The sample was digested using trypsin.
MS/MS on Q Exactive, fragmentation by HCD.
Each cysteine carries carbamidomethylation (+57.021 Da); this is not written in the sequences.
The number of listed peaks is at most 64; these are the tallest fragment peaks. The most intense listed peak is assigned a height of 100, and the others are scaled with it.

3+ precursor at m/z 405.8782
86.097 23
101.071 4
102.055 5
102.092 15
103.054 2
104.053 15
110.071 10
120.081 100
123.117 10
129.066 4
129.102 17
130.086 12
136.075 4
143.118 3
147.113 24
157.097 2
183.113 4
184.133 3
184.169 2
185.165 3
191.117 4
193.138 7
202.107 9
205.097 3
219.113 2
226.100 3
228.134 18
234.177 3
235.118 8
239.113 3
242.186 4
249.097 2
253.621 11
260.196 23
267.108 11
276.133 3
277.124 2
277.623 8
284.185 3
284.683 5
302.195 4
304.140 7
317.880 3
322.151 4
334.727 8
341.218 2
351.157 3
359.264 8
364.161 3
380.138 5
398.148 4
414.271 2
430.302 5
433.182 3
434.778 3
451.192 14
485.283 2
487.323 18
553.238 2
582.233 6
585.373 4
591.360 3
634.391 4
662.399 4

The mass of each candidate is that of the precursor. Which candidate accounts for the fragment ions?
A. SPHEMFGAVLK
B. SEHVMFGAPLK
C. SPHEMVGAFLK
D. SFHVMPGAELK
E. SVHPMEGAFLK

Candidate A. Compare the matched b and y ions: 10 for A, 2 for B, 7 for C, 2 for D and 2 for E.

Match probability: 99%
Fragment assignments: 86.097: imm L/I; 101.071: internal GA-CO; 102.055: imm E; 104.053: imm M; 110.071: imm H; 120.081: imm F; 129.066: internal GA; 129.102: y1-H2O; 130.086: y1-NH3; 147.113: y1; 157.097: a2; 205.097: internal FG; 226.100: b4++; 228.134: internal GAV; 235.118: internal PH; 239.113: internal HE-CO; 242.186: y2-H2O; 249.097: internal HE-H2O; 260.196: y2; 267.108: internal HE; 276.133: internal FGA; 304.140: b3-H2O; 322.151: b3; 341.218: internal GAVL; 359.264: y3; 364.161: internal PHE; 380.138: internal HEM-H2O; 398.148: internal HEM; 430.302: y4; 433.182: b4-H2O; 451.192: b4; 487.323: y5; 582.233: b5; 634.391: y6